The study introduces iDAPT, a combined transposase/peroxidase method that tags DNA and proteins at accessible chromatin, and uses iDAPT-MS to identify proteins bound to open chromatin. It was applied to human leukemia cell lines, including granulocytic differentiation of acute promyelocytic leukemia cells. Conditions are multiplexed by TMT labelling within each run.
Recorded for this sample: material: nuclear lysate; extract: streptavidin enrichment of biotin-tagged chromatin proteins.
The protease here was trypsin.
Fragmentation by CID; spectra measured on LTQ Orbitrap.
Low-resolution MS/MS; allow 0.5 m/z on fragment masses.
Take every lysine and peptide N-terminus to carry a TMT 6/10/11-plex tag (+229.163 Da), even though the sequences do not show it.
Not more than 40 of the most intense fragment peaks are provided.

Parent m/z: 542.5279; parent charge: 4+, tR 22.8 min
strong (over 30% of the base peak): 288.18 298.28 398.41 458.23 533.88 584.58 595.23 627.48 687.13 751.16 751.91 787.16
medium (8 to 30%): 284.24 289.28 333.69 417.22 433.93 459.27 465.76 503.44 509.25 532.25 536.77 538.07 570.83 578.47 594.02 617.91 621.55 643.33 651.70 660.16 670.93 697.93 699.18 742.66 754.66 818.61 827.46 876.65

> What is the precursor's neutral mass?
2166.082 Da, which is the difference m/z − 1.00728 multiplied by 4.

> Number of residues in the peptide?
Peptide length = 16 residues.

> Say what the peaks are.
y2+ at 288.18, b3++ at 298.28, b4++ at 333.69, b5++ at 398.41, y3+ at 417.22, b6++ at 433.93, b2+ at 458.23, b2+ 13C at 459.27, b10+++ at 465.76, b11+++ at 503.44, y4+ at 532.25, precursor-H2O++++ at 538.07, y14+++ at 570.83, b13+++ at 584.58, y9++ at 594.02, b3+ at 595.23, b14+++ at 627.48, y10++ at 651.70, y5+ at 660.16, y11++ at 687.13, b10++ at 697.93, y12++ at 751.16, b11++ at 754.66, y13++ at 787.16, b12++ at 818.61

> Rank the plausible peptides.
LDHAEADRQELQDELR
Match confidence: very strong, 99%